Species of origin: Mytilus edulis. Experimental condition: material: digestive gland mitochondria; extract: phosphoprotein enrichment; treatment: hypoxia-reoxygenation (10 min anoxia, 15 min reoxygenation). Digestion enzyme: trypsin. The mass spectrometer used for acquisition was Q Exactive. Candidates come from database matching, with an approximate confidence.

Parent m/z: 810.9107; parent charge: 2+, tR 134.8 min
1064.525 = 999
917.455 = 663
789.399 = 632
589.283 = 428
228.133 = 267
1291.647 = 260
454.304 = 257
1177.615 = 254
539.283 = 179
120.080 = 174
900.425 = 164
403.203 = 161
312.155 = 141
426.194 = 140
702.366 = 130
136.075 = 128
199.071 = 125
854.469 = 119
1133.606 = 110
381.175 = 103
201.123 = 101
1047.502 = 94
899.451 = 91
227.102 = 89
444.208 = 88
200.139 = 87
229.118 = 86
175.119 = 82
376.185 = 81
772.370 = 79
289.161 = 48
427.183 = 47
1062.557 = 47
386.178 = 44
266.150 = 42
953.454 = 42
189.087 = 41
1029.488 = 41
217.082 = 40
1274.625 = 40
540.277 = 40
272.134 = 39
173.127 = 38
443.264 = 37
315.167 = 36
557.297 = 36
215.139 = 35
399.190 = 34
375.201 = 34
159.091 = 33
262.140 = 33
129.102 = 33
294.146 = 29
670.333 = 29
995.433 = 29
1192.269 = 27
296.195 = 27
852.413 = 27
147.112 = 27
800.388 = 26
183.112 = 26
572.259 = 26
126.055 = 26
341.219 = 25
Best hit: ESLNLFQSIWNNR, 99%
Modified residues: none | Monoisotopic mass: 1619.8056 Da | Cleavages seen: 11 of 12 | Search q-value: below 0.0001 | From protein: Guanine nucleotide-binding protein G(s) subunit alpha (MEDL_2858, A0A8S3PW16) | Position in protein: 48-60 | Taxon: Mytilus edulis | Measured neutral mass: 1619.807 Da | Order not fixed by the main ion series: E1-S2
Peak identities:
120.080 → imm F
159.091 → imm W
173.127 → internal SL-CO
175.119 → y1
183.112 → internal SL-H2O
189.087 → a2
199.071 → b2-H2O
200.139 → internal LN-CO
201.123 → internal SL
217.082 → b2
228.133 → internal LN
272.134 → y2-NH3
289.161 → y2
312.155 → b3-H2O
315.167 → internal SLN
341.219 → internal LNL
375.201 → internal NLF
386.178 → y3-NH3
403.203 → y3
426.194 → b4-H2O
427.183 → b4-NH3
444.208 → b4
539.283 → b5-H2O
557.297 → b5
572.259 → y4-NH3
589.283 → y4
702.366 → y5
772.370 → y6-NH3
789.399 → y6
899.451 → y7-H2O
900.425 → y7-NH3
917.455 → y7
1047.502 → y8-NH3
1064.525 → y8
1177.615 → y9
1274.625 → y10-NH3
1291.647 → y10